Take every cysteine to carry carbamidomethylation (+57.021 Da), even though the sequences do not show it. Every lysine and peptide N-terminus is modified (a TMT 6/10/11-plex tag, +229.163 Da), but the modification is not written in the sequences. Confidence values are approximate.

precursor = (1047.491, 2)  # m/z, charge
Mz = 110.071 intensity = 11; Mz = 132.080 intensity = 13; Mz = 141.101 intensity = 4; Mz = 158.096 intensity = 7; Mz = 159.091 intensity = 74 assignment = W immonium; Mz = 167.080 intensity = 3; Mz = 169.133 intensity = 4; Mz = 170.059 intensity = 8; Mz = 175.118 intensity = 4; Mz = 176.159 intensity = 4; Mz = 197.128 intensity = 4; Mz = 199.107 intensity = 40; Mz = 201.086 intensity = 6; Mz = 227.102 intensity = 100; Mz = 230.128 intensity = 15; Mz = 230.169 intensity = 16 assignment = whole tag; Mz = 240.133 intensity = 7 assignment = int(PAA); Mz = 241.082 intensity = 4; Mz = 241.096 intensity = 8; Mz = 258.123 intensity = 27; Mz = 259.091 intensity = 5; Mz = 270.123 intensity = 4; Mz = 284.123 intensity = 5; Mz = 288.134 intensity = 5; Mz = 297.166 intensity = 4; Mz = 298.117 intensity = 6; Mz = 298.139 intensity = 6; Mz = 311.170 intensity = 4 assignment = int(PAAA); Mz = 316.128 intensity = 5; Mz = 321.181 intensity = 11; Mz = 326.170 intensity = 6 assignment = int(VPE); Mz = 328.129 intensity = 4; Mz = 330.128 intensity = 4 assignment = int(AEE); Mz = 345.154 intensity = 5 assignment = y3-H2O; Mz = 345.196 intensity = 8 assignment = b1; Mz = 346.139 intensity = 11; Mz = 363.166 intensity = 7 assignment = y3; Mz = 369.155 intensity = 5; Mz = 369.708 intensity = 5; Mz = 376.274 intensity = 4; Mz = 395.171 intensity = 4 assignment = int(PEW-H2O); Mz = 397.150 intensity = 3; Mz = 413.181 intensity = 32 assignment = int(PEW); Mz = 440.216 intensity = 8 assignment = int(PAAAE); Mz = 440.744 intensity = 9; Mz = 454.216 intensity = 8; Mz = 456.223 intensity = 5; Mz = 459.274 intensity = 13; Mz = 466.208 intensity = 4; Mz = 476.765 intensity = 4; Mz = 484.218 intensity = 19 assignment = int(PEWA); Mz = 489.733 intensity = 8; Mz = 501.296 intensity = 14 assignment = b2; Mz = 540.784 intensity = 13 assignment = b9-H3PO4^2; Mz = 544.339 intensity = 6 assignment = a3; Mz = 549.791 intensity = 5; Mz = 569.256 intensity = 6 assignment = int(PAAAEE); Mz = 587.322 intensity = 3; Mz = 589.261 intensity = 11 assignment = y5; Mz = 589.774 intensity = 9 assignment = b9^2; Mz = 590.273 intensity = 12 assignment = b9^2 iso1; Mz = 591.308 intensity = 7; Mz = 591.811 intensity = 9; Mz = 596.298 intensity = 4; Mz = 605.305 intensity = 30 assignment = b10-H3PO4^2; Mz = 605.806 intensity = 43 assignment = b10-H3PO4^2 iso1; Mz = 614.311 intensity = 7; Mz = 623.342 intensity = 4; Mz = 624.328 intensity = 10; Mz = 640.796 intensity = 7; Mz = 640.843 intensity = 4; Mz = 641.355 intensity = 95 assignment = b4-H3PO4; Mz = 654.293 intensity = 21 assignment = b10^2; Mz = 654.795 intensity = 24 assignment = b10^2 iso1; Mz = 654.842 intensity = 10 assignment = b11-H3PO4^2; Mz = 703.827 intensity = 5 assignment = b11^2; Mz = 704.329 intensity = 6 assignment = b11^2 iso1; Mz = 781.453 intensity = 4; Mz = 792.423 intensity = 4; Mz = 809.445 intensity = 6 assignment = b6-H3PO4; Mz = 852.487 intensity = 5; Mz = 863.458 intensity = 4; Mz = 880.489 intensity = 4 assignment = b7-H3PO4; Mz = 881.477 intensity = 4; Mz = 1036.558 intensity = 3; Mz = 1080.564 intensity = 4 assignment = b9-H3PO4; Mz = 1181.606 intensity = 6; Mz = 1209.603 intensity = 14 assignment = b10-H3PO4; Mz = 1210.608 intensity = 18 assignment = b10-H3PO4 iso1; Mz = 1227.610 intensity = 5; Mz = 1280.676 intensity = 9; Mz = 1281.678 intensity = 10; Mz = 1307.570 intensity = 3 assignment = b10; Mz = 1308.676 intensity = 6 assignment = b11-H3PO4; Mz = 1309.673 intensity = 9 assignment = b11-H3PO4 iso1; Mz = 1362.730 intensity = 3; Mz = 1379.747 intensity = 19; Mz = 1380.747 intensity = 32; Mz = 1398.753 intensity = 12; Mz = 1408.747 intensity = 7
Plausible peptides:
  DRAS(+79.97)PAAAEEVVPEWAS (0.99)
Modifications: phosphorylation on S4 | Calculated mass: 2092.9670 Da | Bond coverage: 7 of 16 | Protein: Synaptopodin (SYNPO, Q8N3V7) | Location: 682-698 | Taxon: Homo sapiens | Precursor neutral mass: 2092.967 Da

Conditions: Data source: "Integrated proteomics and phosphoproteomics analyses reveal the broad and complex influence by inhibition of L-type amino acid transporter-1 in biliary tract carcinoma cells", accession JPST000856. Species: Homo sapiens. Recorded for this sample: strain: KKU-100; material: biliary tract cancer cells; extract: IMAC phosphopeptide enrichment. The digestion used trypsin. Measurements were performed with Q Exactive as the instrument.